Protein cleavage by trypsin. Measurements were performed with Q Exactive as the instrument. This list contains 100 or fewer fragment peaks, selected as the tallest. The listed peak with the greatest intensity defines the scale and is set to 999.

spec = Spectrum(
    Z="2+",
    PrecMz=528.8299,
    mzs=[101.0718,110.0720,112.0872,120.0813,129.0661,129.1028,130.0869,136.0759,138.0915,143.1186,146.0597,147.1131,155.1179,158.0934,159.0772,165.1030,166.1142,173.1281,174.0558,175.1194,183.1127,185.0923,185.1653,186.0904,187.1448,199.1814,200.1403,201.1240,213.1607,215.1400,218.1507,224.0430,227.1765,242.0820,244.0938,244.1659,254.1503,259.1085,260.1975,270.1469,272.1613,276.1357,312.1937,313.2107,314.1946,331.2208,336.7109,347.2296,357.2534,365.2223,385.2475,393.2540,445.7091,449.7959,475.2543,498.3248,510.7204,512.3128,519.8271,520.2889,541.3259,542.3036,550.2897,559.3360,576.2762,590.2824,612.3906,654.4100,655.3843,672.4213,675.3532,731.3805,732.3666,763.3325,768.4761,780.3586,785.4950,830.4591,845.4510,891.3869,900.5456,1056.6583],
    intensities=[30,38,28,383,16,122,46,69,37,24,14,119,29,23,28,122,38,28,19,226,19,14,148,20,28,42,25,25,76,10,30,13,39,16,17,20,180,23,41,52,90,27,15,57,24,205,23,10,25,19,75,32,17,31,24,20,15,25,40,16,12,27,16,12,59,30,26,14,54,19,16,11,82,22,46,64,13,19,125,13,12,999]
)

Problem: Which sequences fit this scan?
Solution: GTIIILDRR
Match confidence: confident, 99%

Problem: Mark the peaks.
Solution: 175.1194 y1; 331.2208 y2; 559.3360 y4; 672.4213 y5; 336.7109 y5(2+); 785.4950 y6; 393.2540 y6(2+); 449.7959 y7(2+); 159.0772 b2; 272.1613 b3; 385.2475 b4; 498.3248 b5; 158.0934 y1-NH3; 313.2107 y2-H2O; 314.1946 y2-NH3; 541.3259 y4-H2O; 542.3036 y4-NH3; 654.4100 y5-H2O; 655.3843 y5-NH3; 768.4761 y6-NH3; 254.1503 b3-H2O; 244.1659 a3; 357.2534 a4; 519.8271 precursor-H2O(2+); 1056.6583 precursor; 112.0872 imm R-NH3

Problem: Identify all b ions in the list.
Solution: b2, b3, b4 and b5.

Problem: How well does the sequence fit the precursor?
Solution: Calc. m/z 528.8298, error +0.1 ppm.

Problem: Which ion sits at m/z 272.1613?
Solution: m/z 272.1613 is due to b3, that is, the first 3 residues (GTI), charge 1+.